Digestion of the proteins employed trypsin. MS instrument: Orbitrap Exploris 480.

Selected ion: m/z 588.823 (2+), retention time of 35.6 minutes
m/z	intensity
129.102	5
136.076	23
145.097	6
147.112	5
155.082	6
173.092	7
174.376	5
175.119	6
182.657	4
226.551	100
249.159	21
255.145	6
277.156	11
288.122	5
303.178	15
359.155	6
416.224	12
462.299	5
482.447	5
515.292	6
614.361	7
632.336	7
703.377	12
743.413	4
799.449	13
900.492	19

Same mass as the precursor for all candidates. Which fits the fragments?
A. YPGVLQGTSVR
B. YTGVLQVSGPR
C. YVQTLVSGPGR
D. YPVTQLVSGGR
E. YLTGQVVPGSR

The peptide is YLTGQVVPGSR (E). Matched b and y fragment ions: 1 for A, 3 for B, 1 for C, 1 for D and 7 for E.

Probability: 99%
Fragment annotation: 136.076: imm(Y) | 175.119: y1 | 249.159: a2 | 277.156: b2 | 416.224: y4 | 515.292: y5 | 614.361: y6 | 743.413: b7-H2O | 799.449: y8 | 900.492: y9